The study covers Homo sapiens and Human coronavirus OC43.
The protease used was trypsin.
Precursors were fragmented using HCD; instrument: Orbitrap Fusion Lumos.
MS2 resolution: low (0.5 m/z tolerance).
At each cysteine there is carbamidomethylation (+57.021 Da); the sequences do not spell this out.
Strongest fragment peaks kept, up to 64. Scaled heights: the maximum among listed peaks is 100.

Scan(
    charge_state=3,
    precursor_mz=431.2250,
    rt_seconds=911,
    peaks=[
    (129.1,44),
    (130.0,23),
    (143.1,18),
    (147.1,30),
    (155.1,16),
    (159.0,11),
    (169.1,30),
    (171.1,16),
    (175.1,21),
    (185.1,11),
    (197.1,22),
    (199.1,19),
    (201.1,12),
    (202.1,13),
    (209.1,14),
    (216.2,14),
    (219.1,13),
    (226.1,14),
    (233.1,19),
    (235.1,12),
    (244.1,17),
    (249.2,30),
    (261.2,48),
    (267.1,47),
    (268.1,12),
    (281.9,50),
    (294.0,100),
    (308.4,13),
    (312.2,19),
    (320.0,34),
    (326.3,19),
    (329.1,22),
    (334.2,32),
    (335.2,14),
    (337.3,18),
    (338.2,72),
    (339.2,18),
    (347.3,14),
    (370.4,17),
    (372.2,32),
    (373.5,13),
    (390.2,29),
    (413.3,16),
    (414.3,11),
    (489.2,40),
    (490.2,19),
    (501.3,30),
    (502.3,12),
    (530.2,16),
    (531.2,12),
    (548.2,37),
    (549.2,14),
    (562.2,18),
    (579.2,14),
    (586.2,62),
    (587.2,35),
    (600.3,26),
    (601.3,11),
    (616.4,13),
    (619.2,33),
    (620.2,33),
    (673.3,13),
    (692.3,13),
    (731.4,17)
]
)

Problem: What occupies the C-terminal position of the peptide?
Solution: K (lysine).

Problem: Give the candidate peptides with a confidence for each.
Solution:
* EHAPLASPVENK 0.99

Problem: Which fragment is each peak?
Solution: 147.1 [y1]; 261.2 [y2]; 390.2 [y3]; 489.2 [y4]; 586.2 [y5]; 673.3 [y6]; 337.3 [y6^2]; 267.1 [b2]; 338.2 [b3]; 548.2 [b5]; 619.2 [b6]; 129.1 [y1-H2O]; 244.1 [y2-NH3]; 549.2 [b5 iso1]